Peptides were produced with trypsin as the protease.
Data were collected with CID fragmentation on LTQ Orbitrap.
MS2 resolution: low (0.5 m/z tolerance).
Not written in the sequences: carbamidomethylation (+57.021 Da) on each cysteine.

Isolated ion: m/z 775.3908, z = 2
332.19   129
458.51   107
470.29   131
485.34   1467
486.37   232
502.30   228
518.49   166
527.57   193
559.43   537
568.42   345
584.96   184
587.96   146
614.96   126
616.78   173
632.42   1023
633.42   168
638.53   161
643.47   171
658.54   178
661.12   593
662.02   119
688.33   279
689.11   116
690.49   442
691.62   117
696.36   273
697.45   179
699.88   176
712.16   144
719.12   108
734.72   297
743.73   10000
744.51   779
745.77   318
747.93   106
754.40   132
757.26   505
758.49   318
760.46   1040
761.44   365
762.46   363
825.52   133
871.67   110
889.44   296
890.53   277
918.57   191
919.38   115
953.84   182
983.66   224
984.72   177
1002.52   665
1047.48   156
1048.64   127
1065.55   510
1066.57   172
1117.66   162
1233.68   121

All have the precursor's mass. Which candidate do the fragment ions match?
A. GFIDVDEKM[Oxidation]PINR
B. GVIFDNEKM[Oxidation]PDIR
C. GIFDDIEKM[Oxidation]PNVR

Answer C: GIFDDIEKM[Oxidation]PNVR. The counts of b and y ions that match are 4 for A, 2 for B and 14 for C.

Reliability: 0.99
Fragment assignments:
ion	m/z
y4	485.34
y5	632.42
y6	760.46
y7	889.44
y8	1002.52
y9 2+	559.43
y11 2+	690.49
b9	1065.55
b12 2+	688.33
y4 M+1	486.37
y5 M+1	633.42
y6 M+1	761.44
b9 M+1	1066.57